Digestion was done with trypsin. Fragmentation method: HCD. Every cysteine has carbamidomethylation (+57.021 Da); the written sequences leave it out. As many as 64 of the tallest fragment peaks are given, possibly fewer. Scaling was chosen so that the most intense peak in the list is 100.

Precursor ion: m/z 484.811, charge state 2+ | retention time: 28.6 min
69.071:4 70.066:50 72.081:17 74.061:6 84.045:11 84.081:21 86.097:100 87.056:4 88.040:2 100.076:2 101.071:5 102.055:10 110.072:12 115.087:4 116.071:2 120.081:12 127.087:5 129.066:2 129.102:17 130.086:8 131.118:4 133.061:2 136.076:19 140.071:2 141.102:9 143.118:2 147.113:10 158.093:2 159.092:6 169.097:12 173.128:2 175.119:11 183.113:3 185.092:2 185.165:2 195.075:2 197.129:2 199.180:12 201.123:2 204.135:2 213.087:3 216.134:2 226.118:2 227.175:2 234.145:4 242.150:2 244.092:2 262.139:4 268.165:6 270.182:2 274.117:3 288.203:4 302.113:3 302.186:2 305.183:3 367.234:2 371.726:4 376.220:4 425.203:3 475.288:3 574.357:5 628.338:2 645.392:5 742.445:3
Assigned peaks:
- y1 +K, 147.113
- y2 +S, 234.145
- y3 +A, 305.183
- y4 +A, 376.220
- y5 +V, 475.288
- y6 +V, 574.357
- y7 +A, 645.392
- y8 +P, 742.445
- y8 2+, 371.726
- b2 +LL, 227.175
- y1-H2O, 129.102
- y1-NH3, 130.086
- y2-H2O, 216.134
- a2, 199.180
- int PA-CO, 141.102
- int PA, 169.097
- int VAA, 242.150
- int PAV, 268.165
- int AVV, 270.182
- int PAVV, 367.234
- immonium P, 70.066
- immonium V, 72.081
- immonium K-NH3, 84.081
- immonium L/I, 86.097
Putative peptide: LLPAVVAASK
Reliability: almost certain
Molecular formula: C45H81N11O12
Matched intensity: 64%